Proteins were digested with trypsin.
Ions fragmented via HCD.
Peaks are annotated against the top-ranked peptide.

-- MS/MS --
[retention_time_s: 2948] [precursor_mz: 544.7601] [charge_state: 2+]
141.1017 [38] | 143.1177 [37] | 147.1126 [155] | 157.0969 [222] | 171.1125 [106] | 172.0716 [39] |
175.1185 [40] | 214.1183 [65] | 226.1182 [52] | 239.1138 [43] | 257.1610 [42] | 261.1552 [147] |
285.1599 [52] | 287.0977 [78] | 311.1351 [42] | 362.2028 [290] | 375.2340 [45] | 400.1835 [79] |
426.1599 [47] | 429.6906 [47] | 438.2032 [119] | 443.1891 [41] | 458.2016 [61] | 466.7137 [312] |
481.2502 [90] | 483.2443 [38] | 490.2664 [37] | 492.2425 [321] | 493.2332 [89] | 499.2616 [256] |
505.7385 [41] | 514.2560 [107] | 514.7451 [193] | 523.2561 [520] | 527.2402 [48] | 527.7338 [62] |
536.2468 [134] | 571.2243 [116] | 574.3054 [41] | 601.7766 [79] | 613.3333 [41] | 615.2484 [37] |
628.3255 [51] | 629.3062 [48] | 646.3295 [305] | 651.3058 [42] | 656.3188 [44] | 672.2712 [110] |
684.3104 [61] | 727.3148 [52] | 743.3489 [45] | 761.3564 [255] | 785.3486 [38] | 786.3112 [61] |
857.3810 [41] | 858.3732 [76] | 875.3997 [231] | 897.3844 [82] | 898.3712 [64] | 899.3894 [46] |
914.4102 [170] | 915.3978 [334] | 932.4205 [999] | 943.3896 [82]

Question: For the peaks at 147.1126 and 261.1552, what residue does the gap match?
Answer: The step is 114.0426; asparagine (N) has residue mass 114.0429 and matches it.

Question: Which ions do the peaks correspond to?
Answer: {"147.1126": "y1+", "157.0969": "b1+", "172.0716": "internal GN", "214.1183": "b2+", "239.1138": "internal HT", "261.1552": "y2+", "287.0977": "internal GND", "311.1351": "b3-NH3+", "362.2028": "y3+", "426.1599": "b4-NH3+", "429.6906": "y7-NH3++", "438.2032": "y7++", "443.1891": "b4+", "458.2016": "y8-NH3++", "466.7137": "y8++", "481.2502": "y4-H2O+", "499.2616": "y4+", "536.2468": "prec-NH3++", "628.3255": "y5-H2O+", "629.3062": "y5-NH3+", "646.3295": "y5+", "727.3148": "b6+", "743.3489": "y6-H2O+", "761.3564": "y6+", "857.3810": "y7-H2O+", "858.3732": "y7-NH3+", "875.3997": "y7+", "914.4102": "y8-H2O+", "915.3978": "y8-NH3+", "932.4205": "y8+"}

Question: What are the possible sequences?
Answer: (carb)-LGNDFHTNK
Match probability: 0.99

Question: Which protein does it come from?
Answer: Small ribosomal subunit protein eS17 (RPS17, P08708), residues 24 to 32.